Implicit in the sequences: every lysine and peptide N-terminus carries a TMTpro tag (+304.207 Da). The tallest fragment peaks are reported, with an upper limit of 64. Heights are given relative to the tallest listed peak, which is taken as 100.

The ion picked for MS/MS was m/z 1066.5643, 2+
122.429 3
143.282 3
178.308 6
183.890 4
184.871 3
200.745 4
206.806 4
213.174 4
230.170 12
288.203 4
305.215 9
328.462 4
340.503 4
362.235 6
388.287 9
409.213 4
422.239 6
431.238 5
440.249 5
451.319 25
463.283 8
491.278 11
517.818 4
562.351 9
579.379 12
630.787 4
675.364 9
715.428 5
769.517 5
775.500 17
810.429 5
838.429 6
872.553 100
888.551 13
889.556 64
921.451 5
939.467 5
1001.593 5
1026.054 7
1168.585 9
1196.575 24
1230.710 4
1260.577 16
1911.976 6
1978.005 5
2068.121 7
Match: GEM[+15.9949]TYTQEPPVQK
ID confidence: near certain, 99%
Other contenders: none
Mods: oxidation on M3; Monoisotopic mass: 2131.1117 Da; Precursor error: +1.1 ppm; Stretches of unproven order: M3-Y5, T6-Q7, P10-V11
Matched peaks: 305.22 [tag ion], 362.24 [b1], 422.24 [int. PPVQ], 451.32 [y1], 463.28 [a2], 491.28 [b2], 562.35 [y2-NH3], 579.38 [y2], 675.36 [b4-CH4SO], 775.50 [y4], 838.43 [b5-CH4SO], 872.55 [y5], 1001.59 [y6], 1196.58 [b8-CH4SO], 1230.71 [y8], 1260.58 [b8]

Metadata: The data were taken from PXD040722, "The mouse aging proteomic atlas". Sample source (organism): Mus musculus. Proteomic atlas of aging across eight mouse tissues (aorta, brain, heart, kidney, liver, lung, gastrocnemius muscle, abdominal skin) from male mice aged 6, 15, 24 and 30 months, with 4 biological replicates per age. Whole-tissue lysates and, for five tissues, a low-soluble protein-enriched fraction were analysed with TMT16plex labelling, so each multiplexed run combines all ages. Sample conditions: strain: C57BL/6J; genotype: wild type; mixed in run: ages 6, 15, 24 and 30 months. The peptides result from digestion with trypsin. Tandem mass spectra were obtained on Orbitrap Fusion Lumos.